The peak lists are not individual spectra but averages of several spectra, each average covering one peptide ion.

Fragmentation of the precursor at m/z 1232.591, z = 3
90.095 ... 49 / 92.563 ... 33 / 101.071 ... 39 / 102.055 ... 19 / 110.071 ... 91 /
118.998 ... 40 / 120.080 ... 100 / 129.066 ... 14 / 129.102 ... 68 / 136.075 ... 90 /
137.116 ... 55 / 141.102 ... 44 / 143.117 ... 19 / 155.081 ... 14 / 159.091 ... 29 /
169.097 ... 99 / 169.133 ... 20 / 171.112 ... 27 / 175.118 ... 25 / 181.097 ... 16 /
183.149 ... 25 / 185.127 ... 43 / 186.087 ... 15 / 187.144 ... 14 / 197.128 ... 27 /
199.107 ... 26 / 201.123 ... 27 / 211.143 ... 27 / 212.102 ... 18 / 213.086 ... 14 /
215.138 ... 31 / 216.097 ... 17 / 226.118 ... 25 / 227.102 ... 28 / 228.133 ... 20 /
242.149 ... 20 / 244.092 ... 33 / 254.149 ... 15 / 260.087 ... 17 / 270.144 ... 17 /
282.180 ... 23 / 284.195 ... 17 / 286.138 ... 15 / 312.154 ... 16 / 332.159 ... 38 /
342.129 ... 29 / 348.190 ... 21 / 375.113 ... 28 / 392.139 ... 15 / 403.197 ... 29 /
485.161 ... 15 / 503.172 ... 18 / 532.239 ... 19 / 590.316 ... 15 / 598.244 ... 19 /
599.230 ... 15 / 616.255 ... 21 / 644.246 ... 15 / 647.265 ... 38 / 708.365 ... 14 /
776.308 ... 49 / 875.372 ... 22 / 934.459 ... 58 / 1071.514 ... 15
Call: SGDDQLVEIIEVPNHPWFVACQFHPEFTSTPR
ID confidence: 0.90
Alternative assignments: none found
Modified residues: none | Monoisotopic mass: 3694.7515 Da | Matched intensity: 28% | Species: Escherichia coli
Peak annotations:
m/z 175.118: y1
m/z 708.365: y6
m/z 934.459: y8
m/z 1071.514: y9
m/z 260.087: b3
m/z 375.113: b4
m/z 503.172: b5
m/z 616.255: b6
m/z 485.161: b5-H2O
m/z 598.244: b6-H2O
m/z 599.230: b6-NH3
m/z 286.138: int STP
m/z 101.071: immonium Q
m/z 102.055: immonium E
m/z 110.071: immonium H
m/z 120.080: immonium F
m/z 159.091: immonium W

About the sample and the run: The material is from Escherichia coli. The fragmentation method was HCD.